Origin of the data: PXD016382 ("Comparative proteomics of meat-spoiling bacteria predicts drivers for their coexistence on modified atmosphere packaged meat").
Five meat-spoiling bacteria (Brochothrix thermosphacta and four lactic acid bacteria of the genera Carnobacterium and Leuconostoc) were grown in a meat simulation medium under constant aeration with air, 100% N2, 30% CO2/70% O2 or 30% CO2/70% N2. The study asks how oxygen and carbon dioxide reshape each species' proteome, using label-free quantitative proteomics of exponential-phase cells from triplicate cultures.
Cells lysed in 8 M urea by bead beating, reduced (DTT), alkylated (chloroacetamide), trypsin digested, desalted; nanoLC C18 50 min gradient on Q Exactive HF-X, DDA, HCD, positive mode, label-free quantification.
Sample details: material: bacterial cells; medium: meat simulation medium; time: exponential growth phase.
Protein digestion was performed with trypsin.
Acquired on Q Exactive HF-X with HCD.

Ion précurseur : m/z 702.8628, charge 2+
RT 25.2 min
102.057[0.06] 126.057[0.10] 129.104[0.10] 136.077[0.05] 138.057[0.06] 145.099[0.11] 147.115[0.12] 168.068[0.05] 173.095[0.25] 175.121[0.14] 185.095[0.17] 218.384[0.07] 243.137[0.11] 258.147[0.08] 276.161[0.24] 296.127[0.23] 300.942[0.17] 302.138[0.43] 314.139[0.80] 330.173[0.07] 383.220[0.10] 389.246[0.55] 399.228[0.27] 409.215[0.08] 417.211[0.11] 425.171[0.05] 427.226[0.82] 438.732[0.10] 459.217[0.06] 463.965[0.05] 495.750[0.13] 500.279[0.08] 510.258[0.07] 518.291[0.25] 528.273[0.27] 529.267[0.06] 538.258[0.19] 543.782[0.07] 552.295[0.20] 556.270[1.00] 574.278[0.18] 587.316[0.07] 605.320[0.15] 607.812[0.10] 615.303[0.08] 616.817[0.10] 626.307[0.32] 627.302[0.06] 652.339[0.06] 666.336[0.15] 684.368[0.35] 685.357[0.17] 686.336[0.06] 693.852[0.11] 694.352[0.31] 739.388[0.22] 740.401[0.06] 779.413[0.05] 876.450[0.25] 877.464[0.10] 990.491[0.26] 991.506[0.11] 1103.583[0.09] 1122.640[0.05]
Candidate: TAEINHLNEHAR
Assignment confidence: 0.99
PTMs: none | Calculated mass: 1403.6906 Da | Mass error: +14.6 ppm | Backbone bonds with an ion: 9 of 11 | Source protein: Small ribosomal subunit protein uS15 (rpsO, A0A2R8A0S9) | Location: 33-44 | Organism: Carnobacterium divergens | Specificity: one end was not made by the enzyme
Assignments: b(3) 302.138, y(5) 626.307, parent-NH3²⁺ 694.352, y(8) 990.491, y(7) 876.450, b(2) 173.095, y(6) 739.388, y(9)²⁺ 552.295, b(6) 666.336, y(1) 175.121, y(8)²⁺ 495.750, parent-H2O²⁺ 693.852, a(2) 145.099, y(10)²⁺ 616.817, y(3) 383.220, y(10)-H2O²⁺ 607.812, y(7)²⁺ 438.732, y(9) 1103.583, y(9)-NH3²⁺ 543.782, y(11)²⁺ 652.339, b(5) 529.267, imm. E 102.057, b(7) 779.413